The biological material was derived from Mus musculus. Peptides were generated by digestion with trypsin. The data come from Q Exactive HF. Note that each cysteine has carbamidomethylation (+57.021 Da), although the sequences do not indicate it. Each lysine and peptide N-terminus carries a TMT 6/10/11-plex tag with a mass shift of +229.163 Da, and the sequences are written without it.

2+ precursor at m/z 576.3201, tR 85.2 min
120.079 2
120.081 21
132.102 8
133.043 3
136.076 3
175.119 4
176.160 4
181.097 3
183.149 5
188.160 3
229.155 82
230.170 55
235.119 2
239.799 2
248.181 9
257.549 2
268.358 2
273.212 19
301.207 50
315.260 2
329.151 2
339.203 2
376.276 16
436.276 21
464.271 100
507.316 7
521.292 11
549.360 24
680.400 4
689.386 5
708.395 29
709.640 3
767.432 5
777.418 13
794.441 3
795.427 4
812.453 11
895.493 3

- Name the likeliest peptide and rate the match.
  AYLMSQPL
Reliability: secure

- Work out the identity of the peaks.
  y1 132.102
Imm-Y 136.076
y2 229.155
cleaved tag 230.170
a1 273.212
b1 301.207
y3-H2O 339.203
a2 436.276
b2 464.271
a3 549.360
a4 680.400
b4 708.395
a5 767.432
b5-H2O 777.418
b5 795.427